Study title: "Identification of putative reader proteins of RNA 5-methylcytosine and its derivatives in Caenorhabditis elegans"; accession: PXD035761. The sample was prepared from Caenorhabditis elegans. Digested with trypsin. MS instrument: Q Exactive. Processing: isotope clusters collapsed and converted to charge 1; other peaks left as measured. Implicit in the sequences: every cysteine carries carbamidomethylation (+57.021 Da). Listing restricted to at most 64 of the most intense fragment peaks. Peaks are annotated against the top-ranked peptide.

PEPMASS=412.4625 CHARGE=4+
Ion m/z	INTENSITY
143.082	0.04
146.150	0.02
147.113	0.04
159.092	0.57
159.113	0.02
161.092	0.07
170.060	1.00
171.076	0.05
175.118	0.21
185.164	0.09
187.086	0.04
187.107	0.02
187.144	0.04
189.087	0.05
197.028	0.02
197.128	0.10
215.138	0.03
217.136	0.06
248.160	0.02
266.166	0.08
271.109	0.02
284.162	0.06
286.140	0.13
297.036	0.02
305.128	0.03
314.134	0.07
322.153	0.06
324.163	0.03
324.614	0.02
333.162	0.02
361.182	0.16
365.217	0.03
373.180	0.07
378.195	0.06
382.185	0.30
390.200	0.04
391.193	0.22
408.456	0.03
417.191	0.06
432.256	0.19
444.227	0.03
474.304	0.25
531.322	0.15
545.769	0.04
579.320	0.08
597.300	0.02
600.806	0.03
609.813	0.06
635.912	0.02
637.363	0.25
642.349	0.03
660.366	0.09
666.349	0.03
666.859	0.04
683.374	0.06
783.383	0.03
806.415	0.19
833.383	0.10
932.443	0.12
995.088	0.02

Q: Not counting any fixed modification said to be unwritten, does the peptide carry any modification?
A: No, none to report.

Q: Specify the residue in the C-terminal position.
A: That is lysine (K).

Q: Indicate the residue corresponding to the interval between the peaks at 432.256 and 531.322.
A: The gap equals 99.066 and corresponds to valine (V), which has a residue mass of 99.068.

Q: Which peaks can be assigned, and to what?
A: W immonium at 159.092; y3 at 432.256; y4 at 531.322; y5 at 660.366; y4²⁺ at 266.166; int(DRT) at 373.180; y9²⁺ at 609.813; y1 at 147.113; y10²⁺ at 666.349; y9-H2O²⁺ at 600.806; y5-H2O at 642.349; b6-H2O at 783.383

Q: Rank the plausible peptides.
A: WELDRTWEVERK
How sure: 99%
Lower-ranked matches: nothing close

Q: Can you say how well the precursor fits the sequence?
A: With a calculated m/z of 412.4626, the error comes to -0.2 ppm.